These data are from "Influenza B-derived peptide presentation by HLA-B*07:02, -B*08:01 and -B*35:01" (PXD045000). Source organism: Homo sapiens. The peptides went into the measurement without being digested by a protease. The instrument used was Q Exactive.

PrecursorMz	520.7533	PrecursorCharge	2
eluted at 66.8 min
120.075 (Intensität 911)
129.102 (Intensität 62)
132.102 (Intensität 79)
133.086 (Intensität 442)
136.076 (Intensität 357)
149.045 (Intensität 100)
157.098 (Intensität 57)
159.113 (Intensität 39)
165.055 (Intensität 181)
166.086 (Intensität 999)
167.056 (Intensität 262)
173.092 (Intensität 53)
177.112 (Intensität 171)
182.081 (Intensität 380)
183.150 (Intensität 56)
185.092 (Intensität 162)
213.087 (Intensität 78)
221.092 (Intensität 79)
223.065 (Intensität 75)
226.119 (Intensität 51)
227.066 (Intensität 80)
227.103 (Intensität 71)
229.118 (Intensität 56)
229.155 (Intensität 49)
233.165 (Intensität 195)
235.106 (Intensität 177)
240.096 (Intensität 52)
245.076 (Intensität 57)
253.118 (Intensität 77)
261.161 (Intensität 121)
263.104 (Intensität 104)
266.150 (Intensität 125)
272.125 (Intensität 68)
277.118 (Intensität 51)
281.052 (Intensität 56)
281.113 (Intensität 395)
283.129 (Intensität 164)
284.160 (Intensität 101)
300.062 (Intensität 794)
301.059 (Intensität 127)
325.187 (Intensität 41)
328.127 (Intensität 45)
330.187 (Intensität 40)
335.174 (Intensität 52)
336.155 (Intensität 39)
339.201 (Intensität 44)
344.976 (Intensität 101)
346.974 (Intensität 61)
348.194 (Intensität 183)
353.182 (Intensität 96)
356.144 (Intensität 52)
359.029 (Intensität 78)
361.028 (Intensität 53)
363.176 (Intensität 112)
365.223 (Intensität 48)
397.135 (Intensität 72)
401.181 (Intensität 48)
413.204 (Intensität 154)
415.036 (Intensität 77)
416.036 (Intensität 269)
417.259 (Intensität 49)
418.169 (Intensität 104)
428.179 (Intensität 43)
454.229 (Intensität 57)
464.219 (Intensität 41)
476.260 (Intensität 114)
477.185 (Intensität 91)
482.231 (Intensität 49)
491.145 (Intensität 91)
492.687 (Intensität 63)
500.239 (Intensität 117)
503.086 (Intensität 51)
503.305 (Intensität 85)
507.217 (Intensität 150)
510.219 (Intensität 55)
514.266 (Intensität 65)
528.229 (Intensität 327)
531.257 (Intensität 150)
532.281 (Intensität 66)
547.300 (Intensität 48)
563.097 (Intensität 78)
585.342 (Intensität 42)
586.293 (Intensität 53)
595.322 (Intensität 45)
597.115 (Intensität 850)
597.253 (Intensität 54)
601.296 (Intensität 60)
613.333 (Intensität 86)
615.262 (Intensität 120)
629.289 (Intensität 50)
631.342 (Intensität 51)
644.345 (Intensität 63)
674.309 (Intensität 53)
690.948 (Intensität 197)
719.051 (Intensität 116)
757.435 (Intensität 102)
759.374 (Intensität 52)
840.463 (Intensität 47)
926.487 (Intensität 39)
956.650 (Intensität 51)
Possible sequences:
* IFSPSVEDF: 99%
Mods: none | Calculated mass: 1039.4862 Da | Intensity explained: 17% | Cleavages seen: 6 of 8 | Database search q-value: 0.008 | Protein's organism: Homo sapiens | Residues the ladder does not order: I1-F2, P4-S5
Fragment ions:
m/z 166.086: y1
m/z 281.113: y2
m/z 233.165: a2
m/z 348.194: b3
m/z 261.161: b2
m/z 263.104: y2-H2O
m/z 613.333: b6-H2O
m/z 532.281: b5
m/z 514.266: b5-H2O
m/z 631.342: b6
m/z 330.187: b3-H2O